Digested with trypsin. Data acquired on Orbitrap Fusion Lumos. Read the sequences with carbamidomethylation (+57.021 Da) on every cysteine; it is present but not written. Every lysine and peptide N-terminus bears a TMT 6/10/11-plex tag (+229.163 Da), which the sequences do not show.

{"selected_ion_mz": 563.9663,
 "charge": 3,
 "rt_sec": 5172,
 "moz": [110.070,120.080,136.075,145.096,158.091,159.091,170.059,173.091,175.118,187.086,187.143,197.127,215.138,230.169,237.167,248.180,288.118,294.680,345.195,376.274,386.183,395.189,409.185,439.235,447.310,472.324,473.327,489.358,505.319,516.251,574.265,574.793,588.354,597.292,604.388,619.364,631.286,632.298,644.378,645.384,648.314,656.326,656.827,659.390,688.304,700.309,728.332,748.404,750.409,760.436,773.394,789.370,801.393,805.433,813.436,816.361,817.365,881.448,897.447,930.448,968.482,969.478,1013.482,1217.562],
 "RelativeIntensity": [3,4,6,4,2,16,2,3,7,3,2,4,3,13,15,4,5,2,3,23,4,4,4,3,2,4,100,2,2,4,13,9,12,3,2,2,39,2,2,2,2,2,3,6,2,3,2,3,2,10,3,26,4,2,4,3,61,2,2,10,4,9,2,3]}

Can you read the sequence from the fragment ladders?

The precursor, m/z 563.9663 with charge state 3+, has neutral mass 1688.877 Da.

For the y series, read from the C-terminus and start from water plus a proton (19.018):
y1 376.274: +357.256 = K(+229.16)
y2 473.327: +97.053 = P
y3 588.354: +115.027 = D
y4 659.390: +71.036 = A
y5 760.436: +101.046 = T
Final y -> MH+: 929.45 = an open gap

From the N-terminus, the b series, with one proton (1.007) as its origin:
b1 345.195: +344.188 = D with the terminal +229.16
b3 574.265: +229.070 = a gap that may be D + N (this step gives no order)
b4 631.286: +57.021 = G
b5 817.365: +186.079 = W
b6 930.448: +113.083 = L/I
b(n) 1217.562: +287.114 = a gap that may be T + W (this step gives no order)
The whole peptide (MH+ - H2O) lies 454.31 above the last b ion, matching a gap that may be K(+229.16) + P (this step gives no order)

What the steps support is D{229.070}GWLTADPK; they leave the rest open. Read L as L or I.

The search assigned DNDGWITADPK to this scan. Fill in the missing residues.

ND weighs 229.070, for the gap of 229.070.
Calculated mass 1688.878 Da; observed 1688.877 Da.

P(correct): 0.99
What each peak is:
mz,ion
376.274,y1
473.327,y2
237.167,y2++
588.354,y3
294.680,y3++
659.390,y4
760.436,y5
345.195,b1
574.265,b3
631.286,b4
817.365,b5
930.448,b6
1217.562,b9
1013.482,b7-H2O
789.370,a5
145.096,internal TA-CO
173.091,internal TA
187.143,internal IT-CO
197.127,internal IT-H2O
215.138,internal IT
288.118,internal TAD
159.091,immonium W
230.169,intact tag